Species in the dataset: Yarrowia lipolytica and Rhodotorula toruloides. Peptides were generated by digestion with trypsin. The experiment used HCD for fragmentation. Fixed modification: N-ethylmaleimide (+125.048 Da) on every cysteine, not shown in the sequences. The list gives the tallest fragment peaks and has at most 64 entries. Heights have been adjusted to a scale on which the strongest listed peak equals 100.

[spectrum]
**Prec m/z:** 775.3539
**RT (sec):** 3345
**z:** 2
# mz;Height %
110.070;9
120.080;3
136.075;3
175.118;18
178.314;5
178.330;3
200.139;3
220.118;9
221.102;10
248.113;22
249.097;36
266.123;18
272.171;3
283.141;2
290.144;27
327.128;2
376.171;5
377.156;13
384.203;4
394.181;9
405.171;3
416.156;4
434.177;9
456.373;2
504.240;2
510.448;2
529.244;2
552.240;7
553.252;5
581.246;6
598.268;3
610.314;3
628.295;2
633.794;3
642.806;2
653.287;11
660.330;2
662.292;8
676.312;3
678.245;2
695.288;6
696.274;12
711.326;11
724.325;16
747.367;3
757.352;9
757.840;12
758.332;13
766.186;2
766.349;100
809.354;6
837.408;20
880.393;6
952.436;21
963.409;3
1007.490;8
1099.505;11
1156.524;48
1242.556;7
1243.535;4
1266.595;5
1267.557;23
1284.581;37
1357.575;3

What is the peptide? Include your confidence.
QHQGFDLATFDDR, probability 0.99

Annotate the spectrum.
y1 = 175.118, y2 = 290.144, y3 = 405.171, y4 = 552.240, y5 = 653.287, y6 = 724.325, y7 = 837.408, y8 = 952.436, y9 = 1099.505, y10 = 1156.524, y11 = 1284.581, y12^2+ = 711.326, b2 = 266.123, b3 = 394.181, b5 = 598.268, y11-NH3 = 1267.557, y11-H2O^2+ = 633.794, b2-H2O = 248.113, b2-NH3 = 249.097, b3-H2O = 376.171, b3-NH3 = 377.156, b4-NH3 = 434.177, b5-NH3 = 581.246, b6-H2O = 695.288, b6-NH3 = 696.274, b7-NH3 = 809.354, b8-NH3 = 880.393, b11-H2O = 1242.556, b11-NH3 = 1243.535, b12-H2O = 1357.575, p-H2O^2+ = 766.349, Imm-H = 110.070, Imm-F = 120.080

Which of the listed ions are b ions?
b2, b3 and b5.

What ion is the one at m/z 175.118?
m/z 175.118 is identified as y1, representing the last residue (R), charge 1+.

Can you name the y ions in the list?
y1, y2, y3, y4, y5, y6, y7, y8, y9, y10, y11 and y12.

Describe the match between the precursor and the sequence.
The mass error is -1.6 ppm, as the calculated m/z is 775.3551.